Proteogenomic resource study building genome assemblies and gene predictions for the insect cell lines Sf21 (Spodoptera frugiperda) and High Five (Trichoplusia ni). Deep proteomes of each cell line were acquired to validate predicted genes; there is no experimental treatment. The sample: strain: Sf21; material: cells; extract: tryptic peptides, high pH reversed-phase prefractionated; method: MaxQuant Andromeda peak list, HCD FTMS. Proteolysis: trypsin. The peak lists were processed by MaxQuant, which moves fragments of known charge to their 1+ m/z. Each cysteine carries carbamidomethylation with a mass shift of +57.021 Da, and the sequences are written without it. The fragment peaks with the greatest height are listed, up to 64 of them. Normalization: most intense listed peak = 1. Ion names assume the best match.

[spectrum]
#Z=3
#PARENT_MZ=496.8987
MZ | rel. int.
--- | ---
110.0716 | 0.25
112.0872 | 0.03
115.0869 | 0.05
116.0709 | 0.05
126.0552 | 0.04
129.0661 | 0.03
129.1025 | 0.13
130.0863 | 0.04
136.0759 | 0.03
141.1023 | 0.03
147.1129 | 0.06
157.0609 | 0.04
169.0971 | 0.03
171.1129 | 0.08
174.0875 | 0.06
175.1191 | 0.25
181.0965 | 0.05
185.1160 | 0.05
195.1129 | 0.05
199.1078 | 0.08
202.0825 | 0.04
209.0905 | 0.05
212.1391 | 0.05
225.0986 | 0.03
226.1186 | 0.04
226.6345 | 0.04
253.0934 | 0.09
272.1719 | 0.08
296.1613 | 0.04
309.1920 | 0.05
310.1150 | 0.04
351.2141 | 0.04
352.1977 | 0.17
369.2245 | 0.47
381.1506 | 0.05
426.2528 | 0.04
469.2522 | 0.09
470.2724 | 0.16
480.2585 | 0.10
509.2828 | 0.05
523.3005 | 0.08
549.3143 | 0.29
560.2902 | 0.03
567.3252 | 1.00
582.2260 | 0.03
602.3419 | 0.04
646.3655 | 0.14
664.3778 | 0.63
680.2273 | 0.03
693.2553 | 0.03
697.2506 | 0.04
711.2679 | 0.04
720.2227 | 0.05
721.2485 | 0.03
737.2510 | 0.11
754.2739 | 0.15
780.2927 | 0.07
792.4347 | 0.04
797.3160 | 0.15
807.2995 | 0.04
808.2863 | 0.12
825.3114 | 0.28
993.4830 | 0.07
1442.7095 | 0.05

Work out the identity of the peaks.
175.12: y1 +R
272.17: y2 +P
369.22: y3 +P
185.12: y3++
470.27: y4 +T
567.33: y5 +P
664.38: y6 +P
792.43: y8 +GA
202.08: b2 +NS
582.23: b5 +QDH
697.25: b6 +D
754.27: b7 +G
825.31: b8 +A
351.21: y3-H2O
352.20: y3-NH3
226.63: y4-H2O++
549.31: y5-H2O
646.37: y6-H2O
680.23: b6-NH3
737.25: b7-NH3
807.30: b8-H2O
808.29: b8-NH3
174.09: a2
797.32: a8
129.07: int GA
141.10: int AP-CO
169.10: int AP
171.11: int PT-CO
181.10: int PT-H2O
195.11: int PP
199.11: int PT
225.10: int DH-CO
226.12: int GAP
253.09: int DH
296.16: int PPT
310.12: int HDG
381.15: int QDH
110.07: immonium H
112.09: immonium R-NH3

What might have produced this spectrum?
NSQDHDGAPPTPPR, secure, 99%

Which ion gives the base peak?
Identity of m/z 567.3252: y5 - the last 5 residues (PTPPR), charge 1+.

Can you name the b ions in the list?
b2, b5, b6, b7 and b8.

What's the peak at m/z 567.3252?
Ion: y5. m/z: 567.3252. Corresponds to the last 5 residues (PTPPR), charge 1+.

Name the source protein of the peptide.
Small integral membrane protein 14 (LOC118266800, A0A2H1WLS7, Spodoptera frugiperda), residues 87 to 100 (shared; other genes: 1).